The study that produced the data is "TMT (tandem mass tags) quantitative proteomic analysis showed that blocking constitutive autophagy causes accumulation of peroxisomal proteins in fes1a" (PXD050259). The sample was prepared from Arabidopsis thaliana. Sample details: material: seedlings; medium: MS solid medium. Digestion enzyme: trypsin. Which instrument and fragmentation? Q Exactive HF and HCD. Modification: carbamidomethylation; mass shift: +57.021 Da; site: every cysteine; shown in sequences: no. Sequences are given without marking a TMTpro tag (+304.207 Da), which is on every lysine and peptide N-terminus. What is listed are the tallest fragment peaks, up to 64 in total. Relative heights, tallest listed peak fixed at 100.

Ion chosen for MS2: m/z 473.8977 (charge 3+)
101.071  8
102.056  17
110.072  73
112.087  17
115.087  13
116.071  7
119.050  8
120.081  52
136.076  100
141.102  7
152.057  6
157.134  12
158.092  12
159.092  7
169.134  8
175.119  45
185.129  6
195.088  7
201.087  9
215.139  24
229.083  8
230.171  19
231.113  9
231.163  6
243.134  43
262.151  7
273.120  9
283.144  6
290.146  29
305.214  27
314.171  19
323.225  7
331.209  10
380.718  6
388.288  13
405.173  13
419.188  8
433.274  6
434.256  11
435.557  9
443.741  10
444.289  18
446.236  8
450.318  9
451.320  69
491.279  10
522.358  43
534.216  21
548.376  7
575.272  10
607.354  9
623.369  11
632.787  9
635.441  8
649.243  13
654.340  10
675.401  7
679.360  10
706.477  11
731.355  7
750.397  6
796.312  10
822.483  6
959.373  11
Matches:
  RYFDEDRD, high, 99%
Modifications: only the fixed ones
Molecular formula: C55[13C]7H91N15[15N]2O21
Monoisotopic mass: 1418.6751 Da
Backbone bonds with an ion: 6 of 7
Measured neutral mass: 1418.671 Da
Identified fragments: y2 (290.146) | y3 (405.173) | y4 (534.216) | y5 (649.243) | y6 (796.312) | y7 (959.373) | b1++ (231.163) | b4++ (443.741) | y2-NH3 (273.120) | b2-NH3 (607.354) | imm. E (102.056) | imm. R-NH3 (112.087) | imm. F (120.081) | imm. Y (136.076) | tag ion (305.214)